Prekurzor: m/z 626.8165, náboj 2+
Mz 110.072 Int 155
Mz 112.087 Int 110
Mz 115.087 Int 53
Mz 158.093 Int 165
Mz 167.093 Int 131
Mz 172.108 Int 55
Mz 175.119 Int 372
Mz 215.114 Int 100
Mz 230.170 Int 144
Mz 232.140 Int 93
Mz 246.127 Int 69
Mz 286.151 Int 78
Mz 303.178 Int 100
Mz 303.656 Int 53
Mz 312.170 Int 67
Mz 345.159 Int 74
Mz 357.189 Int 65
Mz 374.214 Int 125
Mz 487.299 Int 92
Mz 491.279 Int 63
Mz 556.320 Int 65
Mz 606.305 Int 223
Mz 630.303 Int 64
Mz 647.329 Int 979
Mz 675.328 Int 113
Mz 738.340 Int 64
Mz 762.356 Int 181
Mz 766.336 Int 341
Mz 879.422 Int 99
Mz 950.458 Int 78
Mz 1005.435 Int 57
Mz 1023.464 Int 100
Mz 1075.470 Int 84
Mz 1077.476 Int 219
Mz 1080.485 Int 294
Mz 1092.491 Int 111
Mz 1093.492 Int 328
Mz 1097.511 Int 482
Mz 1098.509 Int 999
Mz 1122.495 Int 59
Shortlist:
  [+304.2071]-GEN[+0.9840]C[+57.0215]IAAGR 0.99
Modifications: a TMTpro tag on the N-terminus, deamidation on N3 and carbamidomethylation on C4 | Formula: C44[13C]7H86N14[15N]2O18S | Calculated mass: 1251.6202 Da | Precursor error: -1.4 ppm | Cleavages seen: 7 of 8 | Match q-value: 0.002
Fragment annotation:
ion	m/z
imm R-NH3	112.087
y1-NH3	158.093
y1	175.119
y2-NH3	215.114
y2	232.140
y3-NH3	286.151
y3	303.178
internal C[+57.0215]IA	345.159
y4-NH3	357.189
y4	374.214
y5	487.299
b2	491.279
b3	606.305
y6-NH3	630.303
y6	647.329
a4	738.340
y7	762.356
b4	766.336
b5	879.422
b6	950.458

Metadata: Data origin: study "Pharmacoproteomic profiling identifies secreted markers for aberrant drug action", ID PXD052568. Species: Homo sapiens. Recorded for this sample: strain: HepaRG. Proteolytic enzyme: trypsin.